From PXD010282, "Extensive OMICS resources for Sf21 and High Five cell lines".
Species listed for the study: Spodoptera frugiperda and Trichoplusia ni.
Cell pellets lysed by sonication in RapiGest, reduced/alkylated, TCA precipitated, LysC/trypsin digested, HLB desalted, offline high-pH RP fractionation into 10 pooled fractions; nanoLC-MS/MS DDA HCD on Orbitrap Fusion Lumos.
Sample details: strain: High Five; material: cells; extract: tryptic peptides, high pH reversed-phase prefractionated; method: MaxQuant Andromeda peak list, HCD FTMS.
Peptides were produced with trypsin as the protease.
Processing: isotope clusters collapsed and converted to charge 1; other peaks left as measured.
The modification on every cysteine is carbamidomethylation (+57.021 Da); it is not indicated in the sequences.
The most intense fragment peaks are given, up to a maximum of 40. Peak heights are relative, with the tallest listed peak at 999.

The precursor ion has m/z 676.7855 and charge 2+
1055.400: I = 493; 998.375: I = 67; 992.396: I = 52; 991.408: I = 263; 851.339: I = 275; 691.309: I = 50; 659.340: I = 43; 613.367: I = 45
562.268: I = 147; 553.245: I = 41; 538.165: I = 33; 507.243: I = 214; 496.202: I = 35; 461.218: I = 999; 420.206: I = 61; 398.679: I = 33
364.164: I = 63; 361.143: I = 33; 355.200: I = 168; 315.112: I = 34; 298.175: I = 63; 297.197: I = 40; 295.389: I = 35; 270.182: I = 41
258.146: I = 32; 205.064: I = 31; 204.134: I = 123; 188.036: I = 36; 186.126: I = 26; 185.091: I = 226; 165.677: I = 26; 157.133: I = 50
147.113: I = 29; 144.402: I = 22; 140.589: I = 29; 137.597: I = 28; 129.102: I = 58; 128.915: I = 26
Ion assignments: y(1)-18 (129.102), y(1) (147.113), b(2) (185.091), GM[Oxidation] internal (205.064), a(3) (270.182), b(3) (298.175), PGC internal (315.112), b(4) (355.200), y(3) (364.164), y(4) (461.218), M[Oxidation]CET internal (538.165), y(5) (562.268), y(6) (691.309), y(7) (851.339), y(8) (998.375), y(9) (1055.400)
Call: [Acetyl]-AALGM[Oxidation]CETPGCK (0.60); alternatively [Acetyl]-AAIGM[Oxidation]CETPGCK (0.40)
The I/L forms fit the peaks equally well.